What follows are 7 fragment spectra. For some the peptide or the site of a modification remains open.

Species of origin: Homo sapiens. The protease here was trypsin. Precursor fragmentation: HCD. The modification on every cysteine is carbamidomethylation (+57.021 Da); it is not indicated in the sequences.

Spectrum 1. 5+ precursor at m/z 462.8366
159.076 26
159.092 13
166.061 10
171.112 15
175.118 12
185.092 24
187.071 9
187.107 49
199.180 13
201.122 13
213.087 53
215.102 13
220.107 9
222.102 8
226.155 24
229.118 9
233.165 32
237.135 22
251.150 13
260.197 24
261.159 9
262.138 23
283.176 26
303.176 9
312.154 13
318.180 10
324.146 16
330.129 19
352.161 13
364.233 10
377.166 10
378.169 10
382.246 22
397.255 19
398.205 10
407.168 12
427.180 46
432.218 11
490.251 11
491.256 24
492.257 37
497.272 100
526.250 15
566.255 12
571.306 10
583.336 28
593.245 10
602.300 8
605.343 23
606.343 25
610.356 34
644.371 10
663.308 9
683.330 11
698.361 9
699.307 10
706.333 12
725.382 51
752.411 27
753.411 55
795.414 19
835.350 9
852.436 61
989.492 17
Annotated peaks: 260.20 [y2]; 397.26 [y3]; 583.34 [y4]; 698.36 [y5]; 795.41 [y6]; 852.44 [y7]; 989.49 [y8]; 602.30 [y10²⁺]; 283.18 [b3]; 382.25 [b4]; 497.27 [b5]; 610.36 [b6]; 725.38 [b7]; 364.23 [b4-H2O]; 312.15 [int PDV]; 330.13 [int DVD]; 352.16 [int DVH]; 407.17 [int HGPD]; 427.18 [int PDVD]; 526.25 [int PDVDV]; 663.31 [int PDVDVH]; 159.09 [imm. W]
Top hit: GPKVDIDAPDVDVHGPDWHLK - 0.70 or GPKVDIN[Deamidated]APDVDVHGPDWHLK - 0.20
Different peptides fit this precursor.

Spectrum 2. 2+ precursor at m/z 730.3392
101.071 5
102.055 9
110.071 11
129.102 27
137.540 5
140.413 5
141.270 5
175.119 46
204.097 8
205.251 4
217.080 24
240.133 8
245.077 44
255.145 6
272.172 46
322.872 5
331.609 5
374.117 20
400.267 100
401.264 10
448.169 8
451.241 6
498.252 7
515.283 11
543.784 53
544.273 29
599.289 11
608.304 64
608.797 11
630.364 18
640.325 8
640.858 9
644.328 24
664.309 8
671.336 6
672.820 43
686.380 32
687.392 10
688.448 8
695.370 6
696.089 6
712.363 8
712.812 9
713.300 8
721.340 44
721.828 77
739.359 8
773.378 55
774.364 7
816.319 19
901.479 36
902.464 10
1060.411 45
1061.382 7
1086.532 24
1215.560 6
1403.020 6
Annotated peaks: 175.12 [y1]; 272.17 [y2]; 400.27 [y3]; 644.33 [y5]; 773.38 [y6]; 901.48 [y7]; 451.24 [y7²⁺]; 1086.53 [y9]; 543.78 [y9²⁺]; 608.30 [y10²⁺]; 672.82 [y11²⁺]; 245.08 [b2]; 374.12 [b3]; 1060.41 [b9]; 255.15 [y2-NH3]; 599.29 [y10-H2O²⁺]; 664.31 [y11-NH3²⁺]; 217.08 [a2]; 721.34 [precursor-H2O²⁺]; 721.83 [precursor-NH3²⁺]; 101.07 [imm. Q]; 102.06 [imm. E]
Top hit: DEEGQKEEDKPR - 0.99
Mods: none; Calculated monoisotopic mass: 1458.6587 Da; Mass error: +3.5 ppm; Protein: PC4 and SFRS1-interacting protein (PSIP1, O75475); Location: 234-245; Residues whose order the peaks leave open: G4-Q5, E8-D9

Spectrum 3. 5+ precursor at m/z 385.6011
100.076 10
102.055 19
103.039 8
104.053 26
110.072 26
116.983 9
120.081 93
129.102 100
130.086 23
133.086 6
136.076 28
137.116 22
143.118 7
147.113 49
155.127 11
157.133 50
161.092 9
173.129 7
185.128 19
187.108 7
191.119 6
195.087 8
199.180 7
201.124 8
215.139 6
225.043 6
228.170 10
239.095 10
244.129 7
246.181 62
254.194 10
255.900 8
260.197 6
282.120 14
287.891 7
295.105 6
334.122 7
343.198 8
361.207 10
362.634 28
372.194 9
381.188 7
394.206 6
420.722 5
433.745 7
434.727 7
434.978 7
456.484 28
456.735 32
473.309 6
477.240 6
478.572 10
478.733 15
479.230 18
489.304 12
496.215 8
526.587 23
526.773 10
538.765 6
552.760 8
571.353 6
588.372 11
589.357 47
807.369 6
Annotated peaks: 147.11 [y1]; 246.18 [y2]; 361.21 [y3]; 489.30 [y4]; 588.37 [y5]; 433.75 [y7²⁺]; 526.77 [y9²⁺]; 479.23 [b13³⁺]; 129.10 [y1-H2O]; 130.09 [y1-NH3]; 228.17 [y2-H2O]; 343.20 [y3-H2O]; 571.35 [y5-NH3]; 161.09 [a2]; 282.12 [int SGH]; 381.19 [int SGHV]; 104.05 [imm. M]; 110.07 [imm. H]; 120.08 [imm. F]
Top hit: TSGHVDKFADFMVKDVK - 0.90
Mods: none; Calculated monoisotopic mass: 1922.9560 Da; Mass error: +6.8 ppm; Protein: Glycine--tRNA ligase (GARS1, P41250); Location: 191-207; Residues whose order the peaks leave open: T1-F8, A9-D10, F11-M12

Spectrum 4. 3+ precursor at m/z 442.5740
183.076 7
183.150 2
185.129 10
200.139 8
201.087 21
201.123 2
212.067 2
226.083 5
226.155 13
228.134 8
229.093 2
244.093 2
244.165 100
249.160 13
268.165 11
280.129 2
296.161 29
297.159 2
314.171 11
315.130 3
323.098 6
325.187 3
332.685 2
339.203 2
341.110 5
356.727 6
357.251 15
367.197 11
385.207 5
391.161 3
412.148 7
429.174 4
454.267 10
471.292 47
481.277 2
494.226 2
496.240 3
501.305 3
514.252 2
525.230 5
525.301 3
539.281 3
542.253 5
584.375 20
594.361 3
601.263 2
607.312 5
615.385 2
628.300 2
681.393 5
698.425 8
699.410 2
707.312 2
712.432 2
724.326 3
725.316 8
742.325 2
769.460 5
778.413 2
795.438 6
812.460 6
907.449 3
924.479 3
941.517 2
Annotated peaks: 244.17 [y2]; 357.25 [y3]; 471.29 [y4]; 584.38 [y5]; 698.43 [y6]; 812.46 [y7]; 941.52 [y8]; 201.09 [b2]; 314.17 [b3]; 385.21 [b4]; 514.25 [b5]; 628.30 [b6]; 742.33 [b7]; 226.16 [y2-H2O]; 454.27 [y4-NH3]; 681.39 [y6-NH3]; 795.44 [y7-NH3]; 924.48 [y8-NH3]; 183.08 [b2-H2O]; 296.16 [b3-H2O]; 367.20 [b4-H2O]; 496.24 [b5-H2O]; 724.33 [b7-H2O]; 725.32 [b7-NH3]; 185.13 [int AL]; 200.14 [int NL-CO]; 226.08 [int EN-H2O]; 228.13 [int NL]; 229.09 [int NN]; 244.09 [int EN]; 315.13 [int AEN]; 325.19 [int NLP]; 429.17 [int AENN]
Top hit: EALAENNLNLPK - 0.99
Mods: none; Calculated monoisotopic mass: 1324.6987 Da; Mass error: +1.1 ppm; Protein: Interleukin-6 (IL6, P05231); Location: 83-94; Residues whose order the peaks leave open: E1-A2, P11-K12

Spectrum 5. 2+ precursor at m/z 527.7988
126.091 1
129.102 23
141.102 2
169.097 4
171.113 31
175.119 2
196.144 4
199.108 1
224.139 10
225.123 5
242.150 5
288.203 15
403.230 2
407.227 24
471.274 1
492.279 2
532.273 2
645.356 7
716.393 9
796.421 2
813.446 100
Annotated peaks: 175.12 [y1]; 288.20 [y2]; 403.23 [y3]; 532.27 [y4]; 645.36 [y5]; 716.39 [y6]; 813.45 [y7]; 407.23 [y7²⁺]; 471.27 [y8²⁺]; 242.15 [b2]; 796.42 [y7-NH3]; 224.14 [b2-H2O]; 225.12 [b2-NH3]; 141.10 [int PA-CO]; 169.10 [int PA]
Top hit: [Acetyl]-AKPALEDLR - 0.99
Mods: acetylation on the N-terminus; Calculated monoisotopic mass: 1053.5819 Da; Mass error: +1.1 ppm; Protein: Apolipoprotein A-I (APOA1, P02647); Location: 231-239; Residues whose order the peaks leave open: none

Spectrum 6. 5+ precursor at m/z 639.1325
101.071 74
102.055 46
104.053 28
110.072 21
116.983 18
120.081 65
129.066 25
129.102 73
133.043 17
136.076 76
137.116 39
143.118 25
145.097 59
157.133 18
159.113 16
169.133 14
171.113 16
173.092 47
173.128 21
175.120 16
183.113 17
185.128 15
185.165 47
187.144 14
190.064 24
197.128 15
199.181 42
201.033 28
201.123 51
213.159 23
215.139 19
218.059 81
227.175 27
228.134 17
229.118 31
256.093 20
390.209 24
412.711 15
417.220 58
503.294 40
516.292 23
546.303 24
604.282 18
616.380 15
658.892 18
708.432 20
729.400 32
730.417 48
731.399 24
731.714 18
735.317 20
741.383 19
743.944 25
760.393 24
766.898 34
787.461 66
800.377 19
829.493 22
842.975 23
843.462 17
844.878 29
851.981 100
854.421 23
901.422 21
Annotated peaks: 175.12 [y1]; 417.22 [y4]; 516.29 [y5]; 729.40 [y7]; 546.30 [y10²⁺]; 760.39 [y20³⁺]; 129.07 [b2]; 228.13 [b3]; 800.38 [b8]; 844.88 [b15²⁺]; 901.42 [b16²⁺]; 101.07 [a2]; 102.06 [imm. E]; 133.04 [imm. C(cam)]; 136.08 [imm. Y]
Top hit: GAVEKGEELSCEERNLLSVAYKNVVGGQR - 0.90
Mods: only the fixed ones; Calculated monoisotopic mass: 3190.6041 Da; Mass error: +6.9 ppm; Protein: 14-3-3 protein sigma (SFN, P31947); Location: 28-56; Residues whose order the peaks leave open: G1-A2, E4-E8, S10-N15, L17-V19, A20-K22, N23-V24, G26-Q28

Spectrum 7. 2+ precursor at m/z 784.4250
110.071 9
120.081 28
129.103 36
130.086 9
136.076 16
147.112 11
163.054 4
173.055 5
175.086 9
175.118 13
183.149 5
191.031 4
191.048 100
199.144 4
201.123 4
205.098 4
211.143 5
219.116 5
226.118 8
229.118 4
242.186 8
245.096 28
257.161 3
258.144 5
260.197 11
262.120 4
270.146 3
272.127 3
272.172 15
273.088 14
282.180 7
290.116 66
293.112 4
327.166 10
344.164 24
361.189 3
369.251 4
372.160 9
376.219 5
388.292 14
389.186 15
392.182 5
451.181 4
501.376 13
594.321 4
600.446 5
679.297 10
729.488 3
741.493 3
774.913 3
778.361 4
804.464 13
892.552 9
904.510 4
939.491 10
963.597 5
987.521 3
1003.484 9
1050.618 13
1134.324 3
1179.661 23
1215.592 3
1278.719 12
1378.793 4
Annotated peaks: 147.11 [y1]; 260.20 [y2]; 388.29 [y3]; 501.38 [y4]; 600.45 [y5]; 729.49 [y6]; 892.55 [y7]; 963.60 [y8]; 1050.62 [y9]; 1179.66 [y10]; 1278.72 [y11]; 191.05 [b1]; 290.12 [b2]; 389.19 [b3]; 129.10 [y1-H2O]; 130.09 [y1-NH3]; 242.19 [y2-H2O]; 226.12 [b2-CH4SO]; 163.05 [a1]; 262.12 [a2]; 361.19 [a3]; 199.14 [int VV]; 201.12 [int VE-CO]; 229.12 [int VE]; 293.11 [int YE]; 392.18 [int YEV]; 451.18 [int ESAY]; 136.08 [imm. Y]
Top hit: [Carbamyl]-M[Oxidation]VVESAYEVIKLK - 0.99
Mods: carbamylation on the N-terminus and oxidation on M1; Calculated monoisotopic mass: 1566.8327 Da; Mass error: +1.7 ppm; Protein: L-lactate dehydrogenase B chain (LDHB, P07195); Location: 234-246; Residues whose order the peaks leave open: none